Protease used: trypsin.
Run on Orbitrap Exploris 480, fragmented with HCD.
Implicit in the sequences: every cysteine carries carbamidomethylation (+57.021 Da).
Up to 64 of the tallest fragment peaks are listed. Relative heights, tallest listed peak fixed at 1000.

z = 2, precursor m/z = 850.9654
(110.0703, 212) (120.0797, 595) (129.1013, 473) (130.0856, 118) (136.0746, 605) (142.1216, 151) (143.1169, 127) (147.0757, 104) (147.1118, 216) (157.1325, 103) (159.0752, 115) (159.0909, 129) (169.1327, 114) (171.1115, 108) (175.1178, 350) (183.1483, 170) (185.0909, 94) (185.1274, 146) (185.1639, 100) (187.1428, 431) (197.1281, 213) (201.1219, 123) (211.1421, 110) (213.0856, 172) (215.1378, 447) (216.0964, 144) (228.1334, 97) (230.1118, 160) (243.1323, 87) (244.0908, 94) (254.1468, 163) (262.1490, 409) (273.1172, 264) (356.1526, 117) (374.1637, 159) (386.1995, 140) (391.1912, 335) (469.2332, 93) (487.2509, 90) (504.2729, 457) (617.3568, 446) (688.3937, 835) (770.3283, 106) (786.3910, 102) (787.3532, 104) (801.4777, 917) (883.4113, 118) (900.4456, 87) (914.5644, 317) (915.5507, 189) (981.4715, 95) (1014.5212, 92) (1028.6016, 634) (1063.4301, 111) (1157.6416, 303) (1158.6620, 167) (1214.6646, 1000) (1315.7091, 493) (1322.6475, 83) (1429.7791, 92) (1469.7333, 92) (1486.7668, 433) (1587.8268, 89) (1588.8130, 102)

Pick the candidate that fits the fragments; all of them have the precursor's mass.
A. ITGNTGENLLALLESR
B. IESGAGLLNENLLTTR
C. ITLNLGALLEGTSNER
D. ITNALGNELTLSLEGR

Best fit: A
Totals of matched b and y ions: 19 for A, 3 for B, 4 for C and 4 for D.

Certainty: 0.99
Interpreted peaks: y1 = 175.12, y2 = 262.15, y3 = 391.19, y4 = 504.27, y5 = 617.36, y6 = 688.39, y7 = 801.48, y8 = 914.56, y9 = 1028.60, y10 = 1157.64, y11 = 1214.66, y12 = 1315.71, y14 = 1486.77, y15 = 1587.83, b2 = 215.14, b4 = 386.20, b5 = 487.25, b8 = 787.35, b9 = 900.45, y3-NH3 = 374.16, y14-NH3 = 1469.73, b2-H2O = 197.13, b3-H2O = 254.15, b5-H2O = 469.23, b8-NH3 = 770.33, b9-NH3 = 883.41, a2 = 187.14, internal LA-CO = 157.13, internal TG = 159.08, internal LA = 185.13, internal NT = 216.10, internal NL = 228.13, internal LE = 243.13, internal EN = 244.09, internal TGN = 273.12